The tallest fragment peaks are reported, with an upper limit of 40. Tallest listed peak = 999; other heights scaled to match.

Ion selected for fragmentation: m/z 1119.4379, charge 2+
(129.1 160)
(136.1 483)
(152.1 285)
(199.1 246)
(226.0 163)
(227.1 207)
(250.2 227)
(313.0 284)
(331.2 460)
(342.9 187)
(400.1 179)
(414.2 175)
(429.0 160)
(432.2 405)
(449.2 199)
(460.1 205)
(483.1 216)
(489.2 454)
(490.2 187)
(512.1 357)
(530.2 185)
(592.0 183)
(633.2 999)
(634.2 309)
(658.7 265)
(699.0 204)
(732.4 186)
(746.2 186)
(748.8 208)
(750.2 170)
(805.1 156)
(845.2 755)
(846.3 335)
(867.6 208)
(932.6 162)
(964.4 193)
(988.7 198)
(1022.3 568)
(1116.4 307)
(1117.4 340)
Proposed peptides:
1) FNSESESSSS(ph)PSSPDGSGPSTK (possible)
2) FNS(ph)ESESSSSPSSPDGSGPSTK (unlikely)
3) FNSESESSS(ph)SPSSPDGSGPSTK (unlikely)
4) FNSESESS(ph)SSPSSPDGSGPSTK (unlikely)
The site of the modification is ambiguous.
Precursor neutral mass: 2236.861 Da
Fragment annotation under the best match:
(129.1 160) [y1-H2O]
(136.1 483) [?]
(152.1 285) [?]
(199.1 246) [?]
(226.0 163) [?]
(227.1 207) [?]
(250.2 227) [?]
(313.0 284) [?]
(331.2 460) [b3-H2O]
(342.9 187) [?]
(400.1 179) [?]
(414.2 175) [y4-H2O]
(429.0 160) [?]
(432.2 405) [y4]
(449.2 199) [?]
(460.1 205) [b4-H2O]
(483.1 216) [?]
(489.2 454) [y5]
(490.2 187) [y5 M+1]
(512.1 357) [?]
(530.2 185) [?]
(592.0 183) [?]
(633.2 999) [y7]
(634.2 309) [y7 M+1]
(658.7 265) [?]
(699.0 204) [?]
(732.4 186) [?]
(746.2 186) [?]
(748.8 208) [?]
(750.2 170) [?]
(805.1 156) [?]
(845.2 755) [y9]
(846.3 335) [y9 M+1]
(867.6 208) [?]
(932.6 162) [y10]
(964.4 193) [?]
(988.7 198) [y20++]
(1022.3 568) [?]
(1116.4 307) [y12]
(1117.4 340) [?]

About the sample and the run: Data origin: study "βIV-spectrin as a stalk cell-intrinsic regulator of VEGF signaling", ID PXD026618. In terms of species, the sample is from Mus musculus. Cell lysates in-gel digested with trypsin or in-solution digested with sequential TiO2/Fe-NTA phosphopeptide enrichment (n=3 per group); nanoLC-ESI-MS/MS positive mode on Orbitrap Fusion Lumos; Mascot/Scaffold search, Progenesis label-free quantification. Experimental condition: material: endothelial cells; extract: phosphopeptide enrichment, TiO2. The instrument was Orbitrap Fusion Lumos. Fragment m/z values are accurate only to about 0.5.